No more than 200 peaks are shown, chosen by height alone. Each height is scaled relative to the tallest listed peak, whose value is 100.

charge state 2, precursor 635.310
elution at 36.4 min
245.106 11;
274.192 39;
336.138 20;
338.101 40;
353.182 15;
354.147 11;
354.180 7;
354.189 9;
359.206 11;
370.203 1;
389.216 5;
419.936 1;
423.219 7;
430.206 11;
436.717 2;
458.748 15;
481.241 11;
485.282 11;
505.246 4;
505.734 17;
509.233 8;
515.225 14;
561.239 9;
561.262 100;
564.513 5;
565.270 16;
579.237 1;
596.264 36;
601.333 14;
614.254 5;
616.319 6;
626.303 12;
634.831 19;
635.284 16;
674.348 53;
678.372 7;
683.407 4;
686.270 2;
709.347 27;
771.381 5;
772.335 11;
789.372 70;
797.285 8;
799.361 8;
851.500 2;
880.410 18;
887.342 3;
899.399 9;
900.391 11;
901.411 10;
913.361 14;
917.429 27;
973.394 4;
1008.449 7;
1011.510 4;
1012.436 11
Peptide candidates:
- (-17.03)-QLQQDLGDDVR [99%]
PTMs: cyclisation to pyroglutamate on the N-terminus; Monoisotopic mass: 1268.5997 Da; Matched intensity: 51%; Backbone bonds with an ion: 6 of 10; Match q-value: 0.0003; From protein: Uncharacterized protein (CHLRE_12g541950v5, A0A2K3D6U2); Neutral mass: 1268.605 Da; Residues the ladder does not order: Q1-Q3, G7-D8, V10-R11
Fragment annotation:
y2 274.192
b3 353.182
y3 389.216
b4 481.241
y5 561.262
b5-NH3 579.237
b5 596.264
parent-H2O++ 626.303
y6 674.348
b6 709.347
y7-NH3 772.335
y7 789.372
y8-NH3 900.391
y8 917.429

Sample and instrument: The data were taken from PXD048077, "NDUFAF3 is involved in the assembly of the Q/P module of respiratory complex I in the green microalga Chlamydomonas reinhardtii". organism=Chlamydomonas reinhardtii. Conditions of this sample: material: purified mitochondria; extract: immunoprecipitation eluate. The digest was prepared with trypsin. Instrument = Q Exactive.